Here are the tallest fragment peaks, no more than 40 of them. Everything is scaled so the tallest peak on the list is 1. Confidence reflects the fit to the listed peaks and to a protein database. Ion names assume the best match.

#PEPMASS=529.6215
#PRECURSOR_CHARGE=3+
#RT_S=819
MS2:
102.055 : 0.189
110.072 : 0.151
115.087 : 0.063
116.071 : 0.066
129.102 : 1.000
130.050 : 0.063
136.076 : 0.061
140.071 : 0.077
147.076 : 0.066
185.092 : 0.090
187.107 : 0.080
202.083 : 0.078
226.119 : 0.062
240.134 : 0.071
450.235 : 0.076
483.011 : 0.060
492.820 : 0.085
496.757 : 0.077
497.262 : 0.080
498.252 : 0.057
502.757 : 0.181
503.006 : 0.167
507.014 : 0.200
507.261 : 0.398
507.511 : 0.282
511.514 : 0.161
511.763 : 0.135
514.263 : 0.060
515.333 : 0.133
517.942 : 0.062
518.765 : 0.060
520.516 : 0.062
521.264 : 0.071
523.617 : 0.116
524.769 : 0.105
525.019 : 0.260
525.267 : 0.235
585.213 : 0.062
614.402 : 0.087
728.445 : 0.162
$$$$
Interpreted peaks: 147.076 [y1], 515.333 [y4], 614.402 [y5], 728.445 [y6], 492.820 [y8++], 130.050 [y1-NH3], 585.213 [b5-H2O], 523.617 [precursor-H2O+++], 102.055 [imm(E)]
Best match: QTEEDKKNVVRLQ
Estimated confidence: 0.90
Other candidates: none found
Molecular formula: C66H115N21O24
Theoretical neutral mass: 1585.8424 Da
Matched intensity: 17%
Bonds covered: 5 of 12
Observed mass: 1585.843 Da

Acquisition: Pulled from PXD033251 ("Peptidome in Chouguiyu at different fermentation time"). Organism of origin: Siniperca chuatsi. Experimental condition: material: fermented fish (Chouguiyu); treatment: spontaneous fermentation; time: 8 days fermentation; extract: peptide extract (0.01 M HCl, ethanol deproteinised). Measurement was carried out with no protease digestion. Setup: Q Exactive HF, HCD.